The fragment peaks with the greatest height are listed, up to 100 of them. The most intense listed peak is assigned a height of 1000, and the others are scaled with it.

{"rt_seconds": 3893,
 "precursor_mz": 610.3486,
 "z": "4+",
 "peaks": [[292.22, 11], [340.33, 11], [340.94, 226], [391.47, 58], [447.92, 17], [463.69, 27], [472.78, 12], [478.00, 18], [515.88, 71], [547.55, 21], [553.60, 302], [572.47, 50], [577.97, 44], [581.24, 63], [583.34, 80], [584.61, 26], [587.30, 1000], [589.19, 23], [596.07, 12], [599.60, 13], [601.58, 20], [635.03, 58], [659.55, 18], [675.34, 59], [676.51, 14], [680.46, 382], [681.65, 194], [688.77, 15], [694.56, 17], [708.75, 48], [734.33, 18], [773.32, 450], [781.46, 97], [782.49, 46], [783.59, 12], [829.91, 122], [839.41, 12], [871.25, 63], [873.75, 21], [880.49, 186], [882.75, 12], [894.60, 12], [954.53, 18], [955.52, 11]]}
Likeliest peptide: [TMT6plex]-MSVQPTVS[Dehydrated]LGGFEITPPVVLR (outside chance); else [TMT6plex]-MSVQPT[Dehydrated]VSLGGFEITPPVVLR (outside chance)
Measured neutral mass: 2437.365 Da
What each peak is, assuming the first:
- 340.94: y6++
- 391.47: y7++
- 583.34: y5
- 635.03: b11++
- 675.34: b4
- 676.51: b4 13C
- 680.46: y6
- 681.65: y6 13C
- 773.32: b13++
- 781.46: y7
- 782.49: y7 13C
- 829.91: b14++

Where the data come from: Organism of origin: Homo sapiens. Sample conditions: material: cell line lysate. Peptides were generated by digestion with trypsin. Instrument: Orbitrap Fusion (fragmentation by CID). Low-resolution MS/MS; allow 0.5 m/z on fragment masses.